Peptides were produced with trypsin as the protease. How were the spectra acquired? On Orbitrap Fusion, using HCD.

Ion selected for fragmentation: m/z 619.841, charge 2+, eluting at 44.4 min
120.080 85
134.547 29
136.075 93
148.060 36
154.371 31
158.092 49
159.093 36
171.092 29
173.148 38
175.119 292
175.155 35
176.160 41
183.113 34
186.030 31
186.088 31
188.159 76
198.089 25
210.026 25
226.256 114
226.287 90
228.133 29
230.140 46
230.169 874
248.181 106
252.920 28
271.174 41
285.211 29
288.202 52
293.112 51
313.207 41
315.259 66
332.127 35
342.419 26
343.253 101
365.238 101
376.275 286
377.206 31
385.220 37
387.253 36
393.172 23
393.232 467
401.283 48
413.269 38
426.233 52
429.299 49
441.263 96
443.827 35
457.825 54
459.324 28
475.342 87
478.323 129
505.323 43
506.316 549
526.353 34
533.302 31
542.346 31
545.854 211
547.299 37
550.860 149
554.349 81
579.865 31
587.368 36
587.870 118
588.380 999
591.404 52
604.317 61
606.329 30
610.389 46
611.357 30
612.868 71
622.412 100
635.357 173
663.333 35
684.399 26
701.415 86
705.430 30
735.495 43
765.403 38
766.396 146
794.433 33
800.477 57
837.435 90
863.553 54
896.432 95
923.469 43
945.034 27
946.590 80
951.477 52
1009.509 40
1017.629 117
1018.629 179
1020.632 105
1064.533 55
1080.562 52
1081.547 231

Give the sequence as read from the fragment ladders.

Precursor (2+) at m/z 619.841: neutral mass 1237.667 Da.

y series (read from the C-terminus; start 19.018, water plus a proton):
y1 175.119: +156.101 = R
y2 288.202: +113.083 = L/I
y 604.317: +316.115 = possibly C(+57.02) + R (order not shown)
y 896.432: +292.115 = possibly E + Y (order not shown)
Step from the last y ion to MH+: 342.24 = L/I with the terminal +229.16

b ladder (N-terminus first), start = proton (1.007):
b1 343.253: +342.246 = L/I with the terminal +229.16
b2 506.316: +163.063 = Y
b3 635.357: +129.041 = E
b4 766.396: +131.039 = M
b5 837.435: +71.039 = A
b6 951.477: +114.042 = N
Delta mass, final b ion to full peptide (MH+ minus water): 269.19 = possibly L/I + R (order not shown)

The matched peptide reads [+229.1629]-LYEMANLR and has a calculated mass of 1237.669 Da. The ladders do not distinguish L from I.

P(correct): 99%
Marked peaks: 175.119 [y1 +R], 288.202 [y2 +L], 604.317 [y5 +MAN], 896.432 [y7 +YE], 343.253 [b1 +[+229.1629]-L], 506.316 [b2 +Y], 635.357 [b3 +E], 766.396 [b4 +M], 837.435 [b5 +A], 951.477 [b6 +N], 158.092 [y1-NH3], 271.174 [y2-NH3], 385.220 [y3-NH3], 315.259 [a1], 478.323 [a2], 332.127 [EMA internal], 136.075 [imm. Y], 230.169 [tag ion]